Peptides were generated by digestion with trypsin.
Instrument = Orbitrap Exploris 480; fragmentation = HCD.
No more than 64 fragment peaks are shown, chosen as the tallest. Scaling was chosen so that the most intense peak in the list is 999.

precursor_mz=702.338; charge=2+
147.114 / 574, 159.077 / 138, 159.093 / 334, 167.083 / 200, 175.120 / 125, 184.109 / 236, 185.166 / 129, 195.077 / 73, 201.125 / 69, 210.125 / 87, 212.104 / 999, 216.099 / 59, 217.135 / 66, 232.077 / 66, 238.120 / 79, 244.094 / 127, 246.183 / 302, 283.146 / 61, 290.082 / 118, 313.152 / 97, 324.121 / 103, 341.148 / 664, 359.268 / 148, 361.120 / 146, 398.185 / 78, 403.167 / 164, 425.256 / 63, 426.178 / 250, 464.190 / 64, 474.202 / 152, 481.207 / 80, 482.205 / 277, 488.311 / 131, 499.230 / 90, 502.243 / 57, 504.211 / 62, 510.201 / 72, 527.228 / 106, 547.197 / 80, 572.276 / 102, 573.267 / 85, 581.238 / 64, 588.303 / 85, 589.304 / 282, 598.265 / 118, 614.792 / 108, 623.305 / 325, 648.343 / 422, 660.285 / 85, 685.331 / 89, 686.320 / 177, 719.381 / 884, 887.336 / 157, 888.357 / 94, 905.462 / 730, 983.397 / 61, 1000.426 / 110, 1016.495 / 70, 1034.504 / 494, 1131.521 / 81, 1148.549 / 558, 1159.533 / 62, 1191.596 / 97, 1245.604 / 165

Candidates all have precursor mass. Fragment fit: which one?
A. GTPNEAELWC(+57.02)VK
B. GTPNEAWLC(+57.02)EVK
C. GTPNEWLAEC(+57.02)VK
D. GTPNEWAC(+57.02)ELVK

Choose D, GTPNEWAC(+57.02)ELVK.

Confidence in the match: 99%
Peak identities: 147.114: y1, 159.077: b2, 159.093: imm. W, 184.109: internal PN-CO, 212.104: internal PN, 216.099: internal NE-CO, 232.077: internal AC(+57.02), 238.120: b3-H2O, 244.094: internal NE, 246.183: y2, 290.082: internal C(+57.02)E, 313.152: internal TPN, 341.148: internal PNE, 359.268: y3, 361.120: internal AC(+57.02)E, 403.167: internal C(+57.02)EL, 474.202: internal AC(+57.02)EL, 481.207: b5-H2O, 488.311: y4, 527.228: internal PNEW, 547.197: internal EWAC(+57.02), 598.265: internal PNEWA, 614.792: y10-NH3++, 623.305: y10++, 648.343: y5, 719.381: y6, 905.462: y7, 1016.495: y8-H2O, 1034.504: y8, 1131.521: y9-NH3, 1148.549: y9, 1245.604: y10